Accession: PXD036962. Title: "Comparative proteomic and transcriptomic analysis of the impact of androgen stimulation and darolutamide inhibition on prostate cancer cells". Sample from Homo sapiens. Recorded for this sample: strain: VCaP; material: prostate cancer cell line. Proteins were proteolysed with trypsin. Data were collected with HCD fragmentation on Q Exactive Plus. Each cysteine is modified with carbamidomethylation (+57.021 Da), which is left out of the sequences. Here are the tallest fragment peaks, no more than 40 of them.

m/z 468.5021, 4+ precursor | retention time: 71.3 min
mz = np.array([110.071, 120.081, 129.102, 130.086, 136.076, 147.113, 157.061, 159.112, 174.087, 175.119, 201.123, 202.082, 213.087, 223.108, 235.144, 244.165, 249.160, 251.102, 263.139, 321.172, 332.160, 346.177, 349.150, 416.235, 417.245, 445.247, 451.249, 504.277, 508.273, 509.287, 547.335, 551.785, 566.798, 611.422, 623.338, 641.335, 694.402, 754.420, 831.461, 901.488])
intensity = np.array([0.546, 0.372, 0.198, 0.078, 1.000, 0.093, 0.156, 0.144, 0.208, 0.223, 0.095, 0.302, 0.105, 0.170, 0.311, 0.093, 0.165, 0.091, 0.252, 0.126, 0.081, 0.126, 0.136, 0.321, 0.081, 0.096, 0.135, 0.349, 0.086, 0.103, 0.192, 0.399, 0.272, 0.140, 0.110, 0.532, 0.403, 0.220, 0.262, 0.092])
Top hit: VYISYLDSVHFFRPK, near certain, 99%
Mods: none
Monoisotopic mass: 1869.9778 Da
Intensity explained: 57%
Cleavages seen: 9 of 14
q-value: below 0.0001
Species: Homo sapiens
Precursor neutral mass: 1869.979 Da
Order not shown by the fragments: V1-Y2, I3-Y5, S8-V9, F12-R13
Annotated peaks: {"136.08": "imm(Y)", "110.07": "imm(H)", "694.40": "y5", "120.08": "imm(F)", "416.24": "y6^2", "235.14": "a2", "566.80": "y9^2", "831.46": "y6", "263.14": "b2", "129.10": "y1-18", "547.34": "y4", "223.11": "internal SY-28", "623.34": "y10^2", "509.29": "y8^2", "445.25": "b4-18", "201.12": "internal IS", "147.11": "y1", "244.17": "y2", "251.10": "internal SY", "130.09": "y1-17"}
Apparently also in the isolation window: NSVSNFLHSLER, 3+, precursor 468.24. Ions: y1 175.12, b2 202.08, y3 417.25, y4 504.28, y5 641.34, y6 754.42, y7 901.49